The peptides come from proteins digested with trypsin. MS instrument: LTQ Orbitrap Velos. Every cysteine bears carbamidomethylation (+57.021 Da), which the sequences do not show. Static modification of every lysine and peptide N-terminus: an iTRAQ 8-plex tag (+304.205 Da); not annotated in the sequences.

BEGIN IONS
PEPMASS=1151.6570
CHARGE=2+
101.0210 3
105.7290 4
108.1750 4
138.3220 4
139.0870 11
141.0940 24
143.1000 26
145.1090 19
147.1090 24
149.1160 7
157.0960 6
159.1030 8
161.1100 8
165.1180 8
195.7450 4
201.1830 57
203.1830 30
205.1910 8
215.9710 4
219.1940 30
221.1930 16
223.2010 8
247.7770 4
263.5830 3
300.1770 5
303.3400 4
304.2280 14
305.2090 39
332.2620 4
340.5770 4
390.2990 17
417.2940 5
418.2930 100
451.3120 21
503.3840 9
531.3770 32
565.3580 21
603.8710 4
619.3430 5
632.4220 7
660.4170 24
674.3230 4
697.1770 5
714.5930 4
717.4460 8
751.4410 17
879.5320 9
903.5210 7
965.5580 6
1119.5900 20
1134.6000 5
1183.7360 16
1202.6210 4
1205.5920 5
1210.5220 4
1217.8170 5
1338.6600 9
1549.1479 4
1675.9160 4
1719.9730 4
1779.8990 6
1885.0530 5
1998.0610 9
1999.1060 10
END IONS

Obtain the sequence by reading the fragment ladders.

The 2+ precursor ion, m/z 1151.6570, has neutral mass 2301.299 Da.

From the C-terminus, the y series, with water plus one proton (19.018) as its origin:
y1 451.3120: +432.2942 = K(+304.21)
y2 565.3580: +114.0460 = N
y3 751.4410: +186.0830 = W
y4 1183.7360: +432.2950 = K(+304.21)
From the last y ion up to MH+: 1118.57 = a gap of unknown composition

We read the b series from the N-terminus, starting from a proton (1.007):
b1 418.2930: +417.2857 = L/I with the terminal +304.21
b2 531.3770: +113.0840 = L/I
b3 660.4170: +129.0400 = E
b4 717.4460: +57.0290 = G
b? 903.5210: +186.0750 = a gap, perhaps W, or A + D, or E + G
b? 1119.5900: +216.0690 = a gap, perhaps D + T, or E + S

Putting the steps together: LLEG[gap 186.0750][gap 216.0690]KWNK. This is not a full sequence. L stands for leucine or isoleucine, which have the same mass.

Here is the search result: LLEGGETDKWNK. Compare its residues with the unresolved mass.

Gap 186.0750 -> GE (186.064)
Gap 216.0690 -> TD (216.075)
The peptide's calculated mass is 2301.310 Da.

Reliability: secure, 99%
Peak identities:
- 418.29: b1
- 305.21: whole tag
- 531.38: b2
- 660.42: b3
- 451.31: y1
- 565.36: y2
- 1119.59: b8
- 751.44: y3
- 390.30: a1
- 1183.74: y4
- 503.38: a2
- 717.45: b4
- 903.52: b6
- 632.42: a3
- 1885.05: y11
- 1719.97: b10-H2O